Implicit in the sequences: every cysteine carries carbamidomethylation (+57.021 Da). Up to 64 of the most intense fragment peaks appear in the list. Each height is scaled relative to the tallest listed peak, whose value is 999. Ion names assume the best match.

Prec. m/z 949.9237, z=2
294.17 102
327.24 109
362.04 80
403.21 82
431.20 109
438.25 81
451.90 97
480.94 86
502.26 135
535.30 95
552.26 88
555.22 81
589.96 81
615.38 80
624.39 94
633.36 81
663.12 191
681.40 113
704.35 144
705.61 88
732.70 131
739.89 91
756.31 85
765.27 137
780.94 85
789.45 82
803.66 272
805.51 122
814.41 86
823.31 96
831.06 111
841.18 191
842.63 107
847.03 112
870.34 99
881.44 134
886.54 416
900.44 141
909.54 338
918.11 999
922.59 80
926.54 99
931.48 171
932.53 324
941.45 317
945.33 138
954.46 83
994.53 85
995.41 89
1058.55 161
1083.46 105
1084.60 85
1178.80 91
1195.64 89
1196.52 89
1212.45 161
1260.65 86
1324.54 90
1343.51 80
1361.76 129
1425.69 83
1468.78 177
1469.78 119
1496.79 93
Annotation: y2 294.17 | b4 403.21 | y3 431.20 | y4 502.26 | y5-H2O 555.22 | b7 704.35 | y14^2+ 814.41 | b8-H2O 823.31 | b8 841.18 | y8 945.33 | b9 954.46 | y9 1058.55 | b10 1083.46 | b10 iso1 1084.60 | y10 1195.64 | b11 1212.45 | y11 1324.54 | y12 1425.69 | b14 1468.78 | b14 iso1 1469.78 | y13 1496.79
Best candidate: AAEMATEHLEENAAHM(+15.99)K
Estimated probability: 0.99
Modifications: oxidation on M16 | Molecular formula: C77H123N23O29S2 | Calculated monoisotopic mass: 1897.8298 Da | Share of listed intensity explained: 27% | Bonds covered: 12 of 16 | Precursor neutral mass: 1897.833 Da | Stretches of unproven order: A1-E3, N12-A13, M16-K17

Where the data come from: Sample conditions: organism: enrichment culture (Acetobacterium wieringae and Comamonas sp.); material: cells; medium: H2/bicarbonate minimal medium; treatment: isoprene; time: 10 days. Enzyme used for proteolysis: trypsin. The instrument in this experiment was Orbitrap Fusion Lumos; ions were fragmented by HCD. Fragment m/z values are accurate only to about 0.5.